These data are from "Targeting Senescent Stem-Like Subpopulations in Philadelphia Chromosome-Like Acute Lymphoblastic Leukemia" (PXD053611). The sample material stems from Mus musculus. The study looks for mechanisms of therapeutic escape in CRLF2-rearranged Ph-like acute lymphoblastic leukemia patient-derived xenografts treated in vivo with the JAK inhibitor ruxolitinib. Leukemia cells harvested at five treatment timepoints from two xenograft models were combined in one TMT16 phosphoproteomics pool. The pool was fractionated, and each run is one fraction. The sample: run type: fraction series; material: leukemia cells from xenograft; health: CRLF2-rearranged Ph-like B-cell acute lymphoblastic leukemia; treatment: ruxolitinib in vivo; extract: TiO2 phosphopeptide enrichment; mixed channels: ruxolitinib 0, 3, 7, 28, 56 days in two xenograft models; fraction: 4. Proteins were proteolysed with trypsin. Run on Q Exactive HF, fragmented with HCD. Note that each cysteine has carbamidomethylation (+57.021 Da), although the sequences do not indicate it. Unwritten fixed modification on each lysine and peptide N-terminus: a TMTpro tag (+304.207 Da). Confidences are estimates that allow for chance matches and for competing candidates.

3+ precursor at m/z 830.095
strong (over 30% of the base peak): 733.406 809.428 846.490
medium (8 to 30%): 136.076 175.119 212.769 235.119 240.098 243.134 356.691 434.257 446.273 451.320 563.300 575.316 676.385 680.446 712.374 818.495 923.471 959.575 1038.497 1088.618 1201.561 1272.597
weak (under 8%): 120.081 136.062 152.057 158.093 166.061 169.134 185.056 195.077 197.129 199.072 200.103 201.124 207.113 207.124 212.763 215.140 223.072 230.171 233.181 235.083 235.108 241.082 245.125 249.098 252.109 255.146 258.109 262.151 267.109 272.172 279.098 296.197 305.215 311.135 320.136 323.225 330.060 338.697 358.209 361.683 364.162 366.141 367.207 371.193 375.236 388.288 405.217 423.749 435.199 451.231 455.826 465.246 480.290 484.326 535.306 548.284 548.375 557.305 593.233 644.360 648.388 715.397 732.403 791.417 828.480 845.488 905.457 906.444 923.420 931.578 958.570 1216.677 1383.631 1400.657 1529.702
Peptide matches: {"EELGLIEQAYDNPHEALSR": "99%"}
Mods: only the fixed ones
Molecular formula: C102[13C]7H171N27[15N]2O37
Calculated mass: 2487.2566 Da
Explained intensity: 79%
Bond coverage: 18 of 18
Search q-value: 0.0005
Observed mass: 2487.263 Da
Residues the ladder does not order: none
Ion assignments: y1 (175.119), y2 (262.151), y3 (375.236), y4 (446.273), y5 (575.316), y6 (712.374), y6²⁺ (356.691), y7 (809.428), y7²⁺ (405.217), y8 (923.471), y9 (1038.497), y10 (1201.561), y11 (1272.597), y12 (1400.657), y13 (1529.702), b1 (434.257), b2 (563.300), b3 (676.385), b4 (733.406), b5 (846.490), b6 (959.575), b7 (1088.618), b8 (1216.677), y1-NH3 (158.093), y2-NH3 (245.125), y3-NH3 (358.209), y5-H2O (557.305), y7-H2O (791.417), y8-H2O (905.457), y8-NH3 (906.444), y12-NH3 (1383.631), b4-H2O (715.397), b5-H2O (828.480), a2 (535.306), a3 (648.388), a5 (818.495), a6 (931.578), int(QA) (200.103), int(LS) (201.124), int(AY-CO) (207.113), int(PH-CO) (207.124), int(EL-CO) (215.140), int(AY) (235.108), int(PH) (235.119), int(EQ-H2O) (240.098), int(EL) (243.134), int(HE-H2O) (249.098), int(EQ) (258.109), int(HE) (267.109), int(YD) (279.098), int(PHE) (364.162), int(IEQ) (371.193), int(PHEA) (435.199), int(HEAL) (451.231), int(PHEAL) (548.284), Imm-Y (136.076), intact tag (305.215)